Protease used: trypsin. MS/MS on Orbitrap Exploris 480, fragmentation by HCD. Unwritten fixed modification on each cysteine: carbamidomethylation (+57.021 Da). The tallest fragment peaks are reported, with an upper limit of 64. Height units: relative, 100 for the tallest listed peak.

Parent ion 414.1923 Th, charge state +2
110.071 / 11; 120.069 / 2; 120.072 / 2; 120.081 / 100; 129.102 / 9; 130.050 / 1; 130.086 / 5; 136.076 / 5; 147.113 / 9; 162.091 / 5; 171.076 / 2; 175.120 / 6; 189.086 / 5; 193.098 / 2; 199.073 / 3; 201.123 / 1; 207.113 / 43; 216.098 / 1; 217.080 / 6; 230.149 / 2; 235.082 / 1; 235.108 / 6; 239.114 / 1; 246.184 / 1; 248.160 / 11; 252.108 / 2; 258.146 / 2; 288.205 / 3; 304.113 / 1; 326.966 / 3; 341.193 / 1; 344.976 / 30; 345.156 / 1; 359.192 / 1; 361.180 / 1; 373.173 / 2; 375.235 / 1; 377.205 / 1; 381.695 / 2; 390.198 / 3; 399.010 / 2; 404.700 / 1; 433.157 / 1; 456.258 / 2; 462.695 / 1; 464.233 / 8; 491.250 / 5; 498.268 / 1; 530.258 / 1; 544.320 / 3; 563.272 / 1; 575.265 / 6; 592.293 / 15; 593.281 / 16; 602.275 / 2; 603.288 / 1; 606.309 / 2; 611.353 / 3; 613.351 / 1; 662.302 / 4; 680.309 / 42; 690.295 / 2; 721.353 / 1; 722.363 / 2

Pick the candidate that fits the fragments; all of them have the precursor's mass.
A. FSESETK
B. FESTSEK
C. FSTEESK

FSESETK (A). Compare the matched b and y ions: 7 for A, 3 for B and 4 for C.

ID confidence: 99%
Ions assigned:
mz,ion
120.081,F immonium
207.113,a2
680.309,y6
593.281,y5
248.160,y2
129.102,y1-H2O
147.113,y1
464.233,y4
235.108,b2
575.265,y5-H2O
217.080,internal SE
189.086,internal SE-CO
130.086,y1-NH3
662.302,y6-H2O
199.073,internal SE-H2O
230.149,y2-H2O
377.205,y3
359.192,y3-H2O
433.157,internal SESE
304.113,internal SES